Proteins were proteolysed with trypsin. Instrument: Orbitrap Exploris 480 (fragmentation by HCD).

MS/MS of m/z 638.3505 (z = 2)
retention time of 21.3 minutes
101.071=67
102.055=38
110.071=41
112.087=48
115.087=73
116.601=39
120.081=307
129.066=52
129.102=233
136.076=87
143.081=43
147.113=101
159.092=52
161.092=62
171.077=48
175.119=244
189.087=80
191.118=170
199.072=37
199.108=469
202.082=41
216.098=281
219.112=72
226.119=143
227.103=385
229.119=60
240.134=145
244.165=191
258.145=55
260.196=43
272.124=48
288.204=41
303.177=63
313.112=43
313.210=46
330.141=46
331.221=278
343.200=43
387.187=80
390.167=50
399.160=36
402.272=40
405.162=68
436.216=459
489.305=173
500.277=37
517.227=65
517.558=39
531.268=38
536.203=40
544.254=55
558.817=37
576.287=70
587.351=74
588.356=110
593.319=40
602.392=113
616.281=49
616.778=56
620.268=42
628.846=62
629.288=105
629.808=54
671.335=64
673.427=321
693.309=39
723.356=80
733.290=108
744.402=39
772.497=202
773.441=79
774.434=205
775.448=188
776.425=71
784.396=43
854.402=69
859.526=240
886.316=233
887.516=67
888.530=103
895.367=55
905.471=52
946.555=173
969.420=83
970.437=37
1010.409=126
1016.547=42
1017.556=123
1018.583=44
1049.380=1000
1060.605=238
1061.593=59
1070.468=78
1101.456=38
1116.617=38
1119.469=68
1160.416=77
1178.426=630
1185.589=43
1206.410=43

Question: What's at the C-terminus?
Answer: Residue: lysine (K).

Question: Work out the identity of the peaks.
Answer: [(147.113, "y1 +K"), (260.196, "y2 +I"), (402.272, "y4 +AA"), (489.305, "y5 +S"), (602.392, "y6 +I"), (673.427, "y7 +A"), (772.497, "y8 +V"), (859.526, "y9 +S"), (946.555, "y10 +S"), (1060.605, "y11 +N"), (216.098, "b2 +TN"), (330.141, "b3 +N"), (129.102, "y1-H2O"), (199.072, "b2-NH3"), (313.112, "b3-NH3"), (399.160, "b4-H2O")]

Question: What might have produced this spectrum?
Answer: TNNSSVAISAAIK
ID confidence: very high, 99%